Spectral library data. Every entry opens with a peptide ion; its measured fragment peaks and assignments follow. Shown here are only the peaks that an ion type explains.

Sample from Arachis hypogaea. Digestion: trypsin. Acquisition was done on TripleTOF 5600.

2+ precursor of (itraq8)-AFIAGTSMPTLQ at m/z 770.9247
    1540.837; 10% precursor
    1083.580; 26% b8
    1055.585; 10% a8
    952.544; 38% b7
    934.533; 15% b7-H2O
    865.518; 9% b6
    847.487; 10% b6-H2O
    837.515; 8% a6
    764.461; 20% b5
    707.438; 29% b4
    636.398; 63% b3
    608.402; 13% a3
    523.312; 97% b2
    495.326; 17% a2
    376.249; 100% b1
    348.251; 11% a1
    260.161; 48% y2
    199.108; 24% int. PT
    181.097; 61% int. PT-H2O
    147.078; 66% y1
    130.052; 45% y1-NH3
    104.054; 10% immonium M
P(correct): 99%

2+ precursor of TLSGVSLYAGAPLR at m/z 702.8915
    1404.795; 8% precursor
    1190.672; 34% y12
    1103.609; 14% y11
    947.524; 100% y9
    929.514; 5% y9-H2O
    860.490; 21% y8
    747.422; 43% y7
    584.353; 24% y6
    513.316; 17% y5
    385.259; 8% y3
    368.232; 9% y3-NH3
    331.164; 7% int. SGVS
    302.168; 7% b3
    284.164; 7% b3-H2O
    244.128; 7% int. SGV
    215.138; 13% b2
    201.124; 7% int. LS
    187.147; 66% a2
    175.119; 11% y1
    136.075; 10% immonium Y
P(correct): 99%

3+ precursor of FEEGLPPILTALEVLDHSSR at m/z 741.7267
    1647.891; 74% y15
    1629.878; 6% y15-H2O
    1550.845; 9% y14
    1340.734; 13% y12
    1227.646; 31% y11
    1126.571; 22% y10
    1055.531; 22% y9
    942.476; 14% y8
    813.409; 22% y7
    714.346; 11% y6
    601.262; 9% y5
    522.329; 8% int. PPILT
    486.241; 100% y4
    469.215; 8% y4-NH3
    468.232; 5% y4-H2O
    463.180; 7% b4
    421.282; 26% int. LPPI
    406.161; 6% b3
    349.183; 9% y3
    324.230; 9% int. PIL
    316.115; 10% int. EEG
    300.155; 7% int. EGL
    298.105; 9% int. EEG-H2O
    277.120; 33% b2
    268.167; 7% int. GLP
    259.092; 6% int. EE
    253.093; 7% int. DH
    249.124; 57% a2
    225.098; 7% int. HS
    211.145; 22% int. LP
    195.113; 9% int. PP
    187.072; 10% int. EG
    175.119; 12% y1
    167.119; 6% int. PP-CO
    110.073; 10% immonium H
P(correct): 99%